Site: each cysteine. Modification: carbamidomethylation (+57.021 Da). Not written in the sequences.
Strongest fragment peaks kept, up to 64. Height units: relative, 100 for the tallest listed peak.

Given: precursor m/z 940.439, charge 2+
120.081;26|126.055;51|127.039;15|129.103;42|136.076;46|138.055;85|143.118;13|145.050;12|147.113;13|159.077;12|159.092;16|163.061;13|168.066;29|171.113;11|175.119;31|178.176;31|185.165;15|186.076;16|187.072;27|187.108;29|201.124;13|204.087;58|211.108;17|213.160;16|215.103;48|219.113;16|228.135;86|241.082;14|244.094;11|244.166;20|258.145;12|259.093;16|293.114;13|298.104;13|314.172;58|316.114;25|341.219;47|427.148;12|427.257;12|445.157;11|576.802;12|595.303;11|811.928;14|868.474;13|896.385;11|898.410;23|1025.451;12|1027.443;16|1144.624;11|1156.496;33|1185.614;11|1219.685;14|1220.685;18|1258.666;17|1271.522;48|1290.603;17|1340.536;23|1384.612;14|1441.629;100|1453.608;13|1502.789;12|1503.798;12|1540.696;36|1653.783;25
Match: DVVLIDDDVECTMVEK (confidence 0.90)
Explained intensity: 16%
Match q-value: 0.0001
Neutral mass: 1878.863 Da
Explained peaks: 129.103 = y1-H2O, 147.113 = y1, 187.108 = a2, 215.103 = b2, 258.145 = y2-H2O, 314.172 = b3, 427.257 = b4, 896.385 = y7, 1340.536 = y11

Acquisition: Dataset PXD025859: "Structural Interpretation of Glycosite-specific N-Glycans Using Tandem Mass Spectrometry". Recorded for this sample: organism: Mus musculus; material: brain; treatment: hexosaminidase. Proteins were cut into peptides with trypsin. The peptide ions were fragmented by HCD; the mass spectrometer was Orbitrap Fusion Lumos.